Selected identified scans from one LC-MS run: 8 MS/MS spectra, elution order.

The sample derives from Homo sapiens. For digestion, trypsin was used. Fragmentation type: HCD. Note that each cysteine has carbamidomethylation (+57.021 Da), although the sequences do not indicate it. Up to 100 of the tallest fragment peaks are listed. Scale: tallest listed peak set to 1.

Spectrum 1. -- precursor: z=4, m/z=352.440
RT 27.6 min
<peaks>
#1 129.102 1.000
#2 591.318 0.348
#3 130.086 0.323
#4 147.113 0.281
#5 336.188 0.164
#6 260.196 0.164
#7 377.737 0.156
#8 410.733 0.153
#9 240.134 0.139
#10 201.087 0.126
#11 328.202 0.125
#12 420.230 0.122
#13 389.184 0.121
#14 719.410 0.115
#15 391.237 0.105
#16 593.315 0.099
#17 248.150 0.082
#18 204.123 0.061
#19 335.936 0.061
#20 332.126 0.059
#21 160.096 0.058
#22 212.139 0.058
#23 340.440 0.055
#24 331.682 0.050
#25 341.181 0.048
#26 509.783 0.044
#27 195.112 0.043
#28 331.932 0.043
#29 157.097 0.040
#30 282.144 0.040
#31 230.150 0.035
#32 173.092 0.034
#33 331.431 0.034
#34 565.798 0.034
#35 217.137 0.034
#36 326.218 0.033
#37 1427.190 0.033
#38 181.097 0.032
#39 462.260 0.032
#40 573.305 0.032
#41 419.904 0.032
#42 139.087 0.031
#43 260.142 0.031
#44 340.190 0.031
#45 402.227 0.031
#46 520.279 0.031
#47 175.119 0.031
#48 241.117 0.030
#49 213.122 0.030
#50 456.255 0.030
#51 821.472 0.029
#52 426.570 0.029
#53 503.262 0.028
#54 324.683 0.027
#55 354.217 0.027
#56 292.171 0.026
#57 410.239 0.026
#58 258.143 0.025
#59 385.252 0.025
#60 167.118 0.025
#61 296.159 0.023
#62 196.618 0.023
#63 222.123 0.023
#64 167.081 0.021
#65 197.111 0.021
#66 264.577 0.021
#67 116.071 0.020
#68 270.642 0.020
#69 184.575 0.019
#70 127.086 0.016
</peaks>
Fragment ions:
  129.102 y1-H2O
  130.086 y1-NH3
  147.113 y1
  260.142 b2
  260.196 y2
  296.159 y5^2+
  332.126 internal AEM
  340.190 y9^3+
  389.184 b3
  391.237 y3
  410.733 y7^2+
  509.783 y9^2+
  520.279 y4
  573.305 y5-H2O
  591.318 y5
  719.410 y6
Call: MKEPTTKAEMLK (confident)

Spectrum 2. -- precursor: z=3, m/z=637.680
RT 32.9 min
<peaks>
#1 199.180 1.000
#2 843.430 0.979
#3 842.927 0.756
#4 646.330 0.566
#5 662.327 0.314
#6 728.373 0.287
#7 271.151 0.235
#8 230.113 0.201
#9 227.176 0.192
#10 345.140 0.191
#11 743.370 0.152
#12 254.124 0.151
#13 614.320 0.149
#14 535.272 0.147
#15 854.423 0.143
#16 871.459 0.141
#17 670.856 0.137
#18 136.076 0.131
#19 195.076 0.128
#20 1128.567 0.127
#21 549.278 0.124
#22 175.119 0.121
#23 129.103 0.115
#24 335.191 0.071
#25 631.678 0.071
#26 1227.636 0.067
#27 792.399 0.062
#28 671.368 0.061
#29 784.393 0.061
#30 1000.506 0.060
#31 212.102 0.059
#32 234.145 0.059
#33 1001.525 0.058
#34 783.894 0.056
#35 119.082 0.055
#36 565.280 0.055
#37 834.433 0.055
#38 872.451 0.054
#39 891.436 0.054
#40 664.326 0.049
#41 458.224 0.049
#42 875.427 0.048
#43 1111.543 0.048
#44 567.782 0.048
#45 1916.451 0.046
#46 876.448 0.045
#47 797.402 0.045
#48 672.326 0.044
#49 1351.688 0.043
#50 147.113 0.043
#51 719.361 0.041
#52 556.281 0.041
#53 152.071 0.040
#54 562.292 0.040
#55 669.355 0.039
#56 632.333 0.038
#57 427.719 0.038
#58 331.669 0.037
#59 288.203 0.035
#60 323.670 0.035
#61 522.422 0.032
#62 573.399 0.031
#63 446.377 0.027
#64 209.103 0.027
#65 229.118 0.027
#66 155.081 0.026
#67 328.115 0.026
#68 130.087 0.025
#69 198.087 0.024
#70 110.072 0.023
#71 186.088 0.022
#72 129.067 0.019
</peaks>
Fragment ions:
  136.076 immonium Y
  175.119 y1
  199.180 a2
  212.102 internal TQ-H2O
  227.176 b2
  229.118 internal DL
  230.113 internal TQ
  345.140 internal TQD
  427.719 y6-NH3^2+
  458.224 internal LTQD
  556.281 y8-NH3^2+
  562.292 y4-H2O
  614.320 y9^2+
  631.678 prec-H2O^3+
  670.856 y10^2+
  719.361 y11-H2O^2+
  728.373 y11^2+
  743.370 y5
  783.894 y12-NH3^2+
  784.393 y12-NH3^2+ iso1
  792.399 y12^2+
  842.927 y13^2+
  843.430 y13^2+ iso1
  871.459 y6
  1000.506 y7
  1111.543 y8-NH3
  1128.567 y8
  1227.636 y9
Call: LLTQDLVQEKYLEYR (confident)

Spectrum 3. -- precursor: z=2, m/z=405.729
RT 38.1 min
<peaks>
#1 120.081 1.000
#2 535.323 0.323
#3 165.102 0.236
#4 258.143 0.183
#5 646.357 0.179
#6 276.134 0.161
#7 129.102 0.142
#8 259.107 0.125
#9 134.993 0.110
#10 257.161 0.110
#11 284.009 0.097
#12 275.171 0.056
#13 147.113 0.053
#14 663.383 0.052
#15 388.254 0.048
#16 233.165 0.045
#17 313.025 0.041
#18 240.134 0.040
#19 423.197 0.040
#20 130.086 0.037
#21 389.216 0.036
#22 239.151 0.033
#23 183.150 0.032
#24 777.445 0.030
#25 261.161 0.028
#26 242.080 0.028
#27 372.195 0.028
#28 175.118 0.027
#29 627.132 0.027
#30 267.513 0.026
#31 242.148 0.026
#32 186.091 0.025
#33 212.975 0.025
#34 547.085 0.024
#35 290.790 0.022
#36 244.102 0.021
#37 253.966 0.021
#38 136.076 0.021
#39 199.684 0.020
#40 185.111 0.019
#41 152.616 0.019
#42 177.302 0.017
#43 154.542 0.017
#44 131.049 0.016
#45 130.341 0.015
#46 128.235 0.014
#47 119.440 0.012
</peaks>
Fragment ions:
  120.081 immonium F
  129.102 y1-H2O
  130.086 y1-NH3
  147.113 y1
  233.165 internal FL-CO
  242.148 internal LQ
  257.161 y2-H2O
  258.143 y2-NH3
  259.107 b2-NH3
  261.161 internal FL
  275.171 y2
  276.134 b2
  388.254 y3
  389.216 internal QFL
  423.197 b3
  535.323 y4
  646.357 y5-NH3
  663.383 y5
Call: FQFLQK (confident)

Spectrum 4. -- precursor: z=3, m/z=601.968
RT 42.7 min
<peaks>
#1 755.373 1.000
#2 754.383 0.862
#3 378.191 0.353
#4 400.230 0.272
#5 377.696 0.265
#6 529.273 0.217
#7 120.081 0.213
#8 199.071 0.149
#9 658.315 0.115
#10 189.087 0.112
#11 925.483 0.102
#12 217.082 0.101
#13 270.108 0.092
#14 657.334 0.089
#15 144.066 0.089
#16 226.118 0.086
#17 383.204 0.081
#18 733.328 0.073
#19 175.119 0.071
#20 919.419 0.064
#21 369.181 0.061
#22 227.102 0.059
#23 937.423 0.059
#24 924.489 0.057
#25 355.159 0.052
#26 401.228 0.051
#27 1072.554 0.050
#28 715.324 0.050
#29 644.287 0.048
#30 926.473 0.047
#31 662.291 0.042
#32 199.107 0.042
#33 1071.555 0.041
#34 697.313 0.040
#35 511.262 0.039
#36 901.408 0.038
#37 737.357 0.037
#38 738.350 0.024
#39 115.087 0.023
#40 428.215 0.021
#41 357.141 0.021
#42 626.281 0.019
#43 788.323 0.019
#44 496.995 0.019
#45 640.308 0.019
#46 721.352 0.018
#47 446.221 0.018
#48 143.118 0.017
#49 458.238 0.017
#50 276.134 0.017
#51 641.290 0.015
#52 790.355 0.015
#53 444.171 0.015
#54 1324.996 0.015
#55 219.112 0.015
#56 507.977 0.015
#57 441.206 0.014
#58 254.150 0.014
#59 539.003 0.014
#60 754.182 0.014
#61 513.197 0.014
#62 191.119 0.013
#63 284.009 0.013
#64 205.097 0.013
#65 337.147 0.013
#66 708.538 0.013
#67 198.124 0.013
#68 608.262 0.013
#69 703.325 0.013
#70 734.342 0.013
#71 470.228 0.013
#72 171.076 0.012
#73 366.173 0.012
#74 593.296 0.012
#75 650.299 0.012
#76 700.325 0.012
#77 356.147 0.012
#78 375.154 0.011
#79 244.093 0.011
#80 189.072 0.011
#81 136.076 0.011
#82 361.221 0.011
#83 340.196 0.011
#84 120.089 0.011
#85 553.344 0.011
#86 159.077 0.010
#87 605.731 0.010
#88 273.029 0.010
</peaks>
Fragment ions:
  120.081 immonium F
  159.077 internal AS
  175.119 y1
  189.087 a2
  191.119 internal AF-CO
  198.124 internal PQ-CO
  199.071 b2-H2O
  199.107 internal EP-CO
  205.097 internal FG
  217.082 b2
  219.112 internal AF
  226.118 internal PQ
  227.102 internal EP
  270.108 b3-H2O
  276.134 internal AFG
  355.159 internal PQE
  357.141 b4-H2O
  369.181 y6-NH3^2+
  375.154 b4
  377.696 y6^2+
  383.204 y3-NH3
  400.230 y3
  444.171 b5-H2O
  511.262 y4-H2O
  529.273 y4
  640.308 y5-NH3
  644.287 b7-H2O
  657.334 y5
  662.291 b7
  715.324 b8-H2O
  733.328 b8
  737.357 y6-NH3
  754.383 y6
  919.419 b10-H2O
  924.489 y8
  937.423 b10
  1071.555 y9
  1072.554 y9 iso1
Call: DTASSSLAFGIPQEPQR (confident)

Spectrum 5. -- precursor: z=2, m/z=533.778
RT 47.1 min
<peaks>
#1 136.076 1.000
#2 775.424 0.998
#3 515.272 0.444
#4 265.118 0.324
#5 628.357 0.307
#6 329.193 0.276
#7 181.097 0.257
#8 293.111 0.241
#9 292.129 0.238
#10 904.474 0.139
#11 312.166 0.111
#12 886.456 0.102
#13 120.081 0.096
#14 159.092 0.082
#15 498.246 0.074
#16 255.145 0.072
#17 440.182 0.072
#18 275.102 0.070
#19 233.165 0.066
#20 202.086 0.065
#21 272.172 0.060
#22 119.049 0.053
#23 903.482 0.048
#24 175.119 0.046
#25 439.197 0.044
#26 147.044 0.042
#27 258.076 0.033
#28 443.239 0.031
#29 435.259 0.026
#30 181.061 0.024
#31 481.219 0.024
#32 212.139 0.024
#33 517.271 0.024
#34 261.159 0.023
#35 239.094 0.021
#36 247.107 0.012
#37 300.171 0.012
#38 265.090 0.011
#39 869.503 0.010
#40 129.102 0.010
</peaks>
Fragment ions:
  120.081 immonium F
  136.076 immonium Y
  159.092 immonium W
  175.119 y1
  233.165 internal FL-CO
  255.145 y2-NH3
  261.159 internal FL
  272.172 y2
  275.102 b2-NH3
  292.129 b2
  300.171 internal LW
  312.166 y3-NH3
  329.193 y3
  439.197 b3
  498.246 y4-NH3
  515.272 y4
  628.357 y5
  775.424 y6
  886.456 y7-NH3
  903.482 y7
Call: YQFLWGPR (confident)

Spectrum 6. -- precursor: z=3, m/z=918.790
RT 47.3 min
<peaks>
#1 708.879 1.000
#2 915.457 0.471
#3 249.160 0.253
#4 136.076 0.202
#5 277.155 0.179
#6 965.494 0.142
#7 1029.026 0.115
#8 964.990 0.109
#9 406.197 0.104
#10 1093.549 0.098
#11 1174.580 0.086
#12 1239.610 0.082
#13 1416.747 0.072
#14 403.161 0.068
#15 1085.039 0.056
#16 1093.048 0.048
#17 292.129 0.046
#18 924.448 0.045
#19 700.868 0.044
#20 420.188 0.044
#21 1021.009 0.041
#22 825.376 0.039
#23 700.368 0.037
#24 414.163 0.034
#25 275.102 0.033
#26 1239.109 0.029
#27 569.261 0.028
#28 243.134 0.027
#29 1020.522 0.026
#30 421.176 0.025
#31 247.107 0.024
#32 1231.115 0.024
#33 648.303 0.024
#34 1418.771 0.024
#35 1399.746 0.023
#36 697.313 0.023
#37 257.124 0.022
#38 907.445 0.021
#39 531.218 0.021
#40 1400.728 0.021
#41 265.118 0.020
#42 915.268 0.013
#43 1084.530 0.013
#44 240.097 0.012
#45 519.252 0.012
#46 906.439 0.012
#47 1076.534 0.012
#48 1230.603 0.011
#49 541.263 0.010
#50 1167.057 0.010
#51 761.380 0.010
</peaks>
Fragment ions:
  136.076 immonium Y
  243.134 internal LE
  249.160 a2
  257.124 internal QQ
  277.155 b2
  292.129 internal YQ
  406.197 b3
  414.163 internal PNSD
  420.188 internal YQQ
  519.252 internal YQQV
  541.263 a4
  569.261 b4
  697.313 b5
  700.368 y11-NH3^2+
  700.868 y11-NH3^2+ iso1
  708.879 y11^2+
  825.376 b6
  906.439 b7-H2O
  907.445 b7-H2O iso1
  915.457 y15^2+
  924.448 b7
  964.990 y16^2+
  965.494 y16^2+ iso1
  1029.026 y17^2+
  1084.530 y18-NH3^2+
  1085.039 y18-NH3^2+ iso1
  1093.048 y18^2+
  1093.549 y18^2+ iso1
  1174.580 y19^2+
  1239.109 y20^2+
  1239.610 y20^2+ iso1
  1416.747 y11
Call: YLEYQQVPNSDPPRYQFLWGPR at M+1 (fairly confident)

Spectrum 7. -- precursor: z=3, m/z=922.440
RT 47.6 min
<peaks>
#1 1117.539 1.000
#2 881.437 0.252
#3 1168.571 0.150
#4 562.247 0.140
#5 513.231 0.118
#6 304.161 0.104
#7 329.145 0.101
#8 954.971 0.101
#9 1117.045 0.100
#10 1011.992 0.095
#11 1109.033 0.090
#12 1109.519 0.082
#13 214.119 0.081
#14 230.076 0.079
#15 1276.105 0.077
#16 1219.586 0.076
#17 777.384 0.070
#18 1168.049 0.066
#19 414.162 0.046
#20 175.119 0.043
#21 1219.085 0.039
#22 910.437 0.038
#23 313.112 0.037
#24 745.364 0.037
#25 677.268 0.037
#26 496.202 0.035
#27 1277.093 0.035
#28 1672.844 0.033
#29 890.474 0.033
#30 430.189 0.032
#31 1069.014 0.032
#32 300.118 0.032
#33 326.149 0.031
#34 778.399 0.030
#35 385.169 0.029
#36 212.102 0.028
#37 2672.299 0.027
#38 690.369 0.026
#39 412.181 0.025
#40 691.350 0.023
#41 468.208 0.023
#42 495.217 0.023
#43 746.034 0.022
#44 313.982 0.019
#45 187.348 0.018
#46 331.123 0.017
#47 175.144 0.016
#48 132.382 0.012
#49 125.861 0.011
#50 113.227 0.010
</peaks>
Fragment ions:
  175.119 y1
  212.102 internal PN
  214.119 b2
  230.076 internal ND
  304.161 y2
  313.112 internal NDT-H2O
  329.145 b3
  331.123 internal NDT
  412.181 b4-H2O
  430.189 b4
  513.231 b5-H2O
  562.247 y4
  677.268 y5
  881.437 y14^2+
  954.971 y15^2+
  1011.992 y16^2+
  1069.014 y17^2+
  1109.033 y18-NH3^2+
  1117.539 y18^2+
  1276.105 y21^2+
Call: VNDTTPNNFPLLYEEALRDEEER at M+1 (fairly confident)

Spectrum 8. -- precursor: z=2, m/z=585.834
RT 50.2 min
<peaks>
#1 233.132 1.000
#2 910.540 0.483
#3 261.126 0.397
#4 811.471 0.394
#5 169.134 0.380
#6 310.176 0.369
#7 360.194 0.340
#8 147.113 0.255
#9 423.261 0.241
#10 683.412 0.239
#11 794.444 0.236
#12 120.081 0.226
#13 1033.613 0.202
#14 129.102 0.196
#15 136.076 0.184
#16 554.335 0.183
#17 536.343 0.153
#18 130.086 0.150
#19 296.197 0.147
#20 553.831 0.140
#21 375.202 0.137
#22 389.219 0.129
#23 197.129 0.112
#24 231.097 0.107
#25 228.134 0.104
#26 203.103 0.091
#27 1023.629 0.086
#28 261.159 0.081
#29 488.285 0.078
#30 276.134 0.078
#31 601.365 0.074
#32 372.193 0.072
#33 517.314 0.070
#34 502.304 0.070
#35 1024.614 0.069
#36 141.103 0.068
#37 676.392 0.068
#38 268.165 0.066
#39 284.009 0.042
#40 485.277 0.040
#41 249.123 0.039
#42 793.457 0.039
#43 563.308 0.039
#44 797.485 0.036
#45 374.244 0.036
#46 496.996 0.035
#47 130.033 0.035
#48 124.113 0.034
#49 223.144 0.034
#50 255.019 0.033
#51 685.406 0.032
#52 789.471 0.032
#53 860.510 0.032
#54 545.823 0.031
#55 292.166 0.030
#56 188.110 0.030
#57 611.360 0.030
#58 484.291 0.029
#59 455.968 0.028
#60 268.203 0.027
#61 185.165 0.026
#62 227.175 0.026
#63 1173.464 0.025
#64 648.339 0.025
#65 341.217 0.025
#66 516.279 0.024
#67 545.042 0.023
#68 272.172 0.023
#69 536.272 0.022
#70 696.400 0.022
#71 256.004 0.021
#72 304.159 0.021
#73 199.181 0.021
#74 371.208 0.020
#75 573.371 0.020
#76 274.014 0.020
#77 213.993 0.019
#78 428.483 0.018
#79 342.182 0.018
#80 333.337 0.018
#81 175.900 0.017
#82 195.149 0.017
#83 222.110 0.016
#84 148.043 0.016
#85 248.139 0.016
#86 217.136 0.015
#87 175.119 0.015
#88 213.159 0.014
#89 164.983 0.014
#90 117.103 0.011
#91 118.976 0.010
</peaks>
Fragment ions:
  120.081 immonium F
  129.102 y1-H2O
  130.086 y1-NH3
  136.076 immonium Y
  147.113 y1
  185.165 internal LV-CO
  197.129 b2-CH4SO
  199.181 internal LL-CO
  213.159 internal LV
  227.175 internal LL
  228.134 internal VQ
  233.132 a2
  248.139 internal QF-CO
  261.126 b2
  261.159 internal FL
  276.134 internal QF
  292.166 y2-H2O
  296.197 b3-CH4SO
  310.176 y2
  341.217 internal LVQ
  342.182 b3-H2O
  360.194 b3
  374.244 internal FLL
  375.202 internal VQF
  389.219 internal QFL
  423.261 y3
  488.285 internal LVQF
  502.304 internal QFLL
  536.343 y4
  553.831 prec-CH4SO^2+
  554.335 prec-CH4SO^2+ iso1
  683.412 y5
  794.444 y6-NH3
  797.485 b7-CH4SO
  811.471 y6
  910.540 y7
  1023.629 y8
Call: M[+15.9949]LVQFLLYK (confident)